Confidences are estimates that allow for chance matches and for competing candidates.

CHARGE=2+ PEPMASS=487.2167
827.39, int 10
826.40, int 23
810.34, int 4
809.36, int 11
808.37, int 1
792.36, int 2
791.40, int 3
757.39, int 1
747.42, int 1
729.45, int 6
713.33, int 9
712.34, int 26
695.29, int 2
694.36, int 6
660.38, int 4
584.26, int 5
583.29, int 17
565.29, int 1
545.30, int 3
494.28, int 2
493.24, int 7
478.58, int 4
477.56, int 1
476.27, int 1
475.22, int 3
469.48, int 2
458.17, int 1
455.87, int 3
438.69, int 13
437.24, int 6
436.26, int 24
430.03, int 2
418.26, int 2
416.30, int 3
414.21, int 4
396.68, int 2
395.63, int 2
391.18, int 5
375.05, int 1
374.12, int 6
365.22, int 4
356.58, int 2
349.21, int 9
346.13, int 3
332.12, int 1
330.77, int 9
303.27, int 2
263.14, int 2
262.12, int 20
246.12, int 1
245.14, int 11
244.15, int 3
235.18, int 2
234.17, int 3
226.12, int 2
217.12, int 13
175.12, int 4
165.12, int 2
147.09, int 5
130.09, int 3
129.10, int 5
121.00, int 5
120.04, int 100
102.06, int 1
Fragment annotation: y1-H2O at 129.10; y1 at 147.09; a2 at 234.17; b2-NH3 or y2-NH3 at 245.14; y2 or b2 at 262.12; y3 at 349.21; b3-NH3 at 374.12; b3-NH3 iso1 at 375.05; b3 at 391.18; y4 at 436.26; y4 iso1 at 437.24; y5 at 583.29; y5 iso1 at 584.26; y6 or b6 at 712.34; b7-H2O or y7-NH3 at 809.36; y7 at 826.40; b7 at 827.39
Match: FNEFSSDK [99%]
Modified residues: none | Molecular formula: C43H60N10O16 | Precursor mass error: -0.0 ppm | Share of listed intensity explained: 42% | Bonds covered: 5 of 7 | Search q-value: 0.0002 | Species: Ruminiclostridium cellulolyticum

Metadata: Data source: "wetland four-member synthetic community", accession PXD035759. The sample: organism: Ruminiclostridium cellulolyticum + Desulfovibrio vulgaris + Methanospirillum hungatei + Methanosaeta concilii; strain: H10 + Hildenborough + JF-1 + GP6; material: cells (quad-culture cell pellet); medium: modified VM medium with 10 g/L cellulose. The digestion used trypsin. Instrument used: LTQ Orbitrap Elite. Fragmentation used: HCD. MS2 resolution: low (0.5 m/z tolerance).